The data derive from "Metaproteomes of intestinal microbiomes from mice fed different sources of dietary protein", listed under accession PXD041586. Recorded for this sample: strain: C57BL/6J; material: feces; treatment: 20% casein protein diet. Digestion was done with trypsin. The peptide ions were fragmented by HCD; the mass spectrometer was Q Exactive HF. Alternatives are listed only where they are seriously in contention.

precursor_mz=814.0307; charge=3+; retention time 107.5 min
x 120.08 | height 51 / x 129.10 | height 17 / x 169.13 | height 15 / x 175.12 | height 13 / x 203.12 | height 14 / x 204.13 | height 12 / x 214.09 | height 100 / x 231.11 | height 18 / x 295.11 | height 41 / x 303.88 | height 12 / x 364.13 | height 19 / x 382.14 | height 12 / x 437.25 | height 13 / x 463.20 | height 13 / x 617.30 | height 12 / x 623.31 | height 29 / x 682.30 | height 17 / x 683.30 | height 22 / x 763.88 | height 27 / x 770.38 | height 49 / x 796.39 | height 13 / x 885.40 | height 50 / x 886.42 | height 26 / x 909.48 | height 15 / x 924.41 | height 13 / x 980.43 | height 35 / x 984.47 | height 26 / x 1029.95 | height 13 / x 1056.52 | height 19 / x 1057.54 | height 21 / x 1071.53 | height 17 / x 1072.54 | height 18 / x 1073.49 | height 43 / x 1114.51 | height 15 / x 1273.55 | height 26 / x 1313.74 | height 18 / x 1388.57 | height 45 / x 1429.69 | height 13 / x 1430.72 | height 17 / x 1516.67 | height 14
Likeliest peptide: FM[Oxidation]SVLDTNKDC[Carbamidomethyl]EVDFGEYVR (0.99)
Theoretical neutral mass: 2439.0723 Da | Bonds covered: 12 of 19 | Precursor neutral mass: 2439.070 Da | Stretches of unproven order: F1-M2, L5-N8, C11-E12, G16-E17, Y18-V19
Ion assignments:
120.08  immonium F
885.40  y7
770.38  y6
1388.57  y11
1073.49  y18^2
295.11  b2
980.43  y16^2
623.31  y5
1273.55  y10
984.47  y8
364.13  b3-H2O
231.11  b2-CH4SO
1516.67  y12
175.12  y1
924.41  b8
437.25  y3
463.20  b4-H2O
382.14  b3